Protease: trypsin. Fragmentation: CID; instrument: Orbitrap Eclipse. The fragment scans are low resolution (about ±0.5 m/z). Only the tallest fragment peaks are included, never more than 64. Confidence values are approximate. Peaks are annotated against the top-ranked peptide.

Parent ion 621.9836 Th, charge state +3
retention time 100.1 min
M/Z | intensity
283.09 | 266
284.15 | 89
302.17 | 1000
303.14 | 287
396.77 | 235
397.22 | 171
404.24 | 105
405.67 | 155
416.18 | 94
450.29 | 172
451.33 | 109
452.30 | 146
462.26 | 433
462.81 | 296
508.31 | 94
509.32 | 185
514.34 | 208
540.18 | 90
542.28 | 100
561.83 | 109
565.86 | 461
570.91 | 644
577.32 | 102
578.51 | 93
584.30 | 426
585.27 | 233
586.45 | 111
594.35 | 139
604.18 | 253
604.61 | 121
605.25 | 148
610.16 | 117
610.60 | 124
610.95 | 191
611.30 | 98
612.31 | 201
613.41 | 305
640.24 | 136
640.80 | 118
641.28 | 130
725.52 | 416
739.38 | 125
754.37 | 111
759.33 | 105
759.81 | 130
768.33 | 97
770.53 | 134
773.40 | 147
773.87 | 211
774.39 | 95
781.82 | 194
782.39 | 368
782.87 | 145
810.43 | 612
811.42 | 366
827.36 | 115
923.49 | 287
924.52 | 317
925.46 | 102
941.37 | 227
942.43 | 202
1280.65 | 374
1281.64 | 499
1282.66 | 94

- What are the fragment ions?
  302.17: y2; 416.18: y3; 584.30: y5; 827.36: y7; 941.37: y8; 452.30: b1; 739.38: b3; 810.43: b4; 923.49: b5; 1280.65: b8; 640.80: b8 2+; 782.39: b11 2+; 462.26: b5 2+ or y8-H2O 2+; 811.42: b4 13C

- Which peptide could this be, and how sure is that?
  [TMTpro]-FWTAINDQPANPW [0.99]

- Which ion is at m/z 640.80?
  The peak at m/z 640.80 is assigned to b8 2+, which represents the first 8 residues (FWTAINDQ), charge 2+.

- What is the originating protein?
  Flagellar hook-length control protein FliK (KY5_7610, A0A291QM47), residues 165 to 177.

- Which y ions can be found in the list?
  y2, y3, y5, y7 and y8.

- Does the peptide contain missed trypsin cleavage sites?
  Missed sites: 0.